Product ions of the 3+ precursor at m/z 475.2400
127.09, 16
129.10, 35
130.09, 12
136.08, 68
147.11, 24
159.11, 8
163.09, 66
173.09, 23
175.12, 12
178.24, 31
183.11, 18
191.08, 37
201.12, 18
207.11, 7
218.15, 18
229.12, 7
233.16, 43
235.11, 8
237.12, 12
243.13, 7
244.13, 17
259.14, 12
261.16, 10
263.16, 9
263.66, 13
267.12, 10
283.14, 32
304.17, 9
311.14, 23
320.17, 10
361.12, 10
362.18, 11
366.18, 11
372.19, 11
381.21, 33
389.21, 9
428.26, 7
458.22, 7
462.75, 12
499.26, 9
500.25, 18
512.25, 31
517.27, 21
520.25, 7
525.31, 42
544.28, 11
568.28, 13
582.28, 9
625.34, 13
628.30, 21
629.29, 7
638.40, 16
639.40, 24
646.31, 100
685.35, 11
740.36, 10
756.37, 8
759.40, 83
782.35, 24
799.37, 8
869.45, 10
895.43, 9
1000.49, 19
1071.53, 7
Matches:
  LDHK[+43.0058]FDLMYAK (prob. 0.85)
PTMs: carbamylation on K4
Molecular formula: C65H98N16O18S
Matched intensity: 26%
Cleavages seen: 8 of 10
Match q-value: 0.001
Precursor neutral mass: 1422.698 Da
Stretches of unproven order: L1-D2, K4-F5
Fragment annotation:
129.10,y1-H2O
130.09,y1-NH3
136.08,immonium Y
147.11,y1
201.12,a2
218.15,y2
229.12,b2
366.18,b3
381.21,y3
512.25,y4
520.25,b4-NH3
625.34,y5
740.36,y6
782.35,b6-NH3
799.37,b6
895.43,b7-NH3

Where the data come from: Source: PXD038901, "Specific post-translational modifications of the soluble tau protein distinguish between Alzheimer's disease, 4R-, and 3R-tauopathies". This one is from Homo sapiens. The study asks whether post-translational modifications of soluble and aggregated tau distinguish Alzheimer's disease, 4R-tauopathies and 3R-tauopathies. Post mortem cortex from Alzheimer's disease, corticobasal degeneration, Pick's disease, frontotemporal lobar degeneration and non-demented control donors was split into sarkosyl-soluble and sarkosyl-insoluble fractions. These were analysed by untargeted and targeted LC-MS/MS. Sample details: material: post mortem brain cortex. Peptides were generated by digestion with trypsin. The fragmentation method was HCD, and the measurements were made on Orbitrap Fusion Lumos.